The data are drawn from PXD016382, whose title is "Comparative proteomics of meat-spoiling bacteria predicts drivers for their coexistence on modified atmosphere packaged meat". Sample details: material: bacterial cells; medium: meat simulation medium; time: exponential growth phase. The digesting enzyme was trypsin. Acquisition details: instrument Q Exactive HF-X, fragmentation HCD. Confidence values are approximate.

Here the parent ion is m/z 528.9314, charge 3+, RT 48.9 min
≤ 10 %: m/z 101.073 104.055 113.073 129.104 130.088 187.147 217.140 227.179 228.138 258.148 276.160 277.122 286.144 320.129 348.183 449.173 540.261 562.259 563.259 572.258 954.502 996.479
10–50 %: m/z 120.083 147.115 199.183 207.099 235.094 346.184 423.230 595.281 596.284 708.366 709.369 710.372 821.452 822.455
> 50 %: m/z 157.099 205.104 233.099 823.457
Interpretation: INTIM[Oxidation]FAHTDMFK
Match confidence: possible
Not ruled out: INTIMFAHTDM[Oxidation]FK - unlikely
Positional isomers that this scan does not fully resolve.
Protein match: Glycosyl transferase family 1 domain-containing protein (CNY62_04685, A0A1D2LXV5)
Residues: 535-547
Taxon: Brochothrix thermosphacta
Assignments (best match):
y1: 147.115
y8: 996.479
y9++: 572.258
b2: 228.138
y1-NH3: 130.088
imm. M: 104.055
imm. F: 120.083